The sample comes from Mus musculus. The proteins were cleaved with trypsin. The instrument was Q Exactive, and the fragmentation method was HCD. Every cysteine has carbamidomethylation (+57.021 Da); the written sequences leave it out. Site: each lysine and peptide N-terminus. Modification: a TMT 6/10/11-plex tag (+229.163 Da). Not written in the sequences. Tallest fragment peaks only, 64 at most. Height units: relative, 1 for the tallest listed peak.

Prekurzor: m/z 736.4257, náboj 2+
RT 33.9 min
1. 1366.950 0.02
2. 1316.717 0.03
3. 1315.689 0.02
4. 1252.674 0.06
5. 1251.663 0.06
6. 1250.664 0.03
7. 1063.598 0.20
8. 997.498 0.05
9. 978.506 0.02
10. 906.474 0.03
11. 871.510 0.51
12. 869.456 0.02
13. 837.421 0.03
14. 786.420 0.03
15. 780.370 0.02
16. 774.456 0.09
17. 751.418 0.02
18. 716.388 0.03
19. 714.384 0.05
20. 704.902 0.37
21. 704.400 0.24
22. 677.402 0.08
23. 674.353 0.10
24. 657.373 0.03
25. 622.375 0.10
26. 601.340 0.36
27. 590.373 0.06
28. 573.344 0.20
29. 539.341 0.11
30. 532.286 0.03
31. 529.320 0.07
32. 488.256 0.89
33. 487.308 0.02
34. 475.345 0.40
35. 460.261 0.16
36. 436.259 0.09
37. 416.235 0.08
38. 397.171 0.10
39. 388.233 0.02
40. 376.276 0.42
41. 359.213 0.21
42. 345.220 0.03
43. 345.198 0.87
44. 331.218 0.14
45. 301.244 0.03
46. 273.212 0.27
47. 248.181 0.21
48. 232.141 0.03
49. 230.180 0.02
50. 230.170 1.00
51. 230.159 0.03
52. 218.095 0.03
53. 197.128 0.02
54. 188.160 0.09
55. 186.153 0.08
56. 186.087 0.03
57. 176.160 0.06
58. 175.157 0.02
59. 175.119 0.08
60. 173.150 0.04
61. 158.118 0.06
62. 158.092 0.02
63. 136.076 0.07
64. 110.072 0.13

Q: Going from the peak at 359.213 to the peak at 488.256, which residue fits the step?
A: The residue mass of glutamate (E) is 129.043, which matches the gap of 129.043.

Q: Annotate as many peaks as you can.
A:
- 376.276: y1
- 475.345: y2
- 590.373: y3
- 677.402: y4
- 774.456: y5
- 871.510: y6
- 436.259: y6^2+
- 359.213: b1
- 488.256: b2
- 601.340: b3
- 997.498: b7
- 331.218: a1
- 460.261: a2
- 573.344: a3
- 397.171: int PPSD
- 230.170: whole tag

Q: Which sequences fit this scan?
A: EEIPPSDVK, probability 0.99

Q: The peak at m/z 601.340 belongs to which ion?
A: That peak, m/z 601.340, is b3: the first 3 residues (EEI), charge 1+.